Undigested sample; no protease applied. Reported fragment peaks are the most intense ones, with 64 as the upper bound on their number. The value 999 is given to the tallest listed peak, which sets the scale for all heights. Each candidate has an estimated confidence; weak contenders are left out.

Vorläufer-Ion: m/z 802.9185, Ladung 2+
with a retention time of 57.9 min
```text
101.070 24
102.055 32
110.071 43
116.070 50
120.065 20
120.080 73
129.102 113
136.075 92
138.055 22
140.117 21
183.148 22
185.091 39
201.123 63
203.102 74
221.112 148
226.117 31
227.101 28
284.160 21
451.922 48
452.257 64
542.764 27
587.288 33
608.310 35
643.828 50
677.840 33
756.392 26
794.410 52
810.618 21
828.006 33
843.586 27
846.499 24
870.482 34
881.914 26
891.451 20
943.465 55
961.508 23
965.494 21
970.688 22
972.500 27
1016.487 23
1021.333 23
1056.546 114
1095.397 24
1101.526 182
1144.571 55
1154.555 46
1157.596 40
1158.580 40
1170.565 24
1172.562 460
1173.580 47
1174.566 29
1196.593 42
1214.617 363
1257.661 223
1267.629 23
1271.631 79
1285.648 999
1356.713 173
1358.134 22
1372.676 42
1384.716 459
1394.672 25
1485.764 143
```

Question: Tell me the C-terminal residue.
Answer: Threonine, symbol T.

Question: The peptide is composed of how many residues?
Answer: A total of 15 residues.

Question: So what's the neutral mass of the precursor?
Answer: Subtract 1.00728 from the m/z and multiply the result by 2: 1603.822 Da.

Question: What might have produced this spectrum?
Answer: IPQFRIDADTGAVTT - 0.99

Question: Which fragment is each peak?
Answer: b12 at 1285.65, b13 at 1384.72, b11 at 1214.62, a12 at 1257.66, y2 at 221.11, b14 at 1485.76, b9 at 1056.55, y2-H2O at 203.10, imm(F) at 120.08, int(VT) at 201.12, precursor-NH3²⁺ at 794.41, b11-H2O at 1196.59, b10 at 1157.60, b7 at 870.48, y1-H2O at 102.06, int(PQ) at 226.12, y13 at 1394.67, imm(Q) at 101.07, b12-H2O at 1267.63, a2 at 183.15, y1 at 120.07

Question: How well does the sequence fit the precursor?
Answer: Calculated m/z: 802.9176; error: +1.2 ppm.

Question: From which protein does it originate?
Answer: Cadherin EGF LAG seven-pass G-type receptor 2 (CELSR2, G3MXZ5), residues 752 to 766.

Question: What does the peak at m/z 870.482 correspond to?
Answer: m/z 870.482 is due to b7, that is, the first 7 residues (IPQFRID), charge 1+.